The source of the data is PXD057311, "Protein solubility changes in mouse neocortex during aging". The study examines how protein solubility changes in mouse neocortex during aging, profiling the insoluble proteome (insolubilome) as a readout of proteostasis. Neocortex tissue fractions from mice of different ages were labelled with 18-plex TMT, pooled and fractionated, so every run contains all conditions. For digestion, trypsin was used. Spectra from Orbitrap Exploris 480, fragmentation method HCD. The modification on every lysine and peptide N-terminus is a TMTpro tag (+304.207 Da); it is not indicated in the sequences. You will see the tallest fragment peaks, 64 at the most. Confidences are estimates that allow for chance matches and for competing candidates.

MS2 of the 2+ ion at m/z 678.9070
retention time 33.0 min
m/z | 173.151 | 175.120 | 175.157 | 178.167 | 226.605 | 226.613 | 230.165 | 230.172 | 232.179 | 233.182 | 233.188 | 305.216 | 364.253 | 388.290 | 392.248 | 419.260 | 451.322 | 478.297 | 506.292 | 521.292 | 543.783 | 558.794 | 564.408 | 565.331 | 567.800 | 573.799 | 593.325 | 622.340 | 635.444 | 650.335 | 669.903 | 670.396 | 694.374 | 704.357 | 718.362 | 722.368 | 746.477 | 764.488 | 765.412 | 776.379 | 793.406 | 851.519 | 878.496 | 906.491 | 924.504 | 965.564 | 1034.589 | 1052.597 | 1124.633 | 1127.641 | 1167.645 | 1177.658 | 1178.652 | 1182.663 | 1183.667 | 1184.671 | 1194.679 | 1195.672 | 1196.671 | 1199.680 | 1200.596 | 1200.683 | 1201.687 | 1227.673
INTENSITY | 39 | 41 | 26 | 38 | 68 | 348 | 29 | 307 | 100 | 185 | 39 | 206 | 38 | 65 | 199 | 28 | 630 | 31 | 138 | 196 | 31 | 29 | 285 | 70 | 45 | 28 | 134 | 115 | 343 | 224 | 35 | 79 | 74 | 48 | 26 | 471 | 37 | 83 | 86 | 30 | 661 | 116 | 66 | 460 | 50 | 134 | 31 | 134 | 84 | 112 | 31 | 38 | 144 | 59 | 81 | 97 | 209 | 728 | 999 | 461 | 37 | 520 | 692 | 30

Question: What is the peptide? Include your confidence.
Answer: SNSEALK (99%)

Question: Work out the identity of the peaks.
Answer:
y1: 451.322
y2: 564.408
y3: 635.444
y4: 764.488
y5: 851.519
y6: 965.564
b1: 392.248
b2: 506.292
b3: 593.325
b4: 722.368
b5: 793.406
b6: 906.491
y4-H2O: 746.477
b4-H2O: 704.357
b5-NH3: 776.379
a1: 364.253
a2: 478.297
a3: 565.331
a4: 694.374
a5: 765.412
a6: 878.496
prec-H2O^2: 669.903
prec-NH3^2: 670.396
cleaved tag: 305.216

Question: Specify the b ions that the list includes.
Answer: b1, b2, b3, b4, b5 and b6.

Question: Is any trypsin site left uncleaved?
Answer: No missed cleavages.

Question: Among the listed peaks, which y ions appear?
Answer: y1, y2, y3, y4, y5 and y6.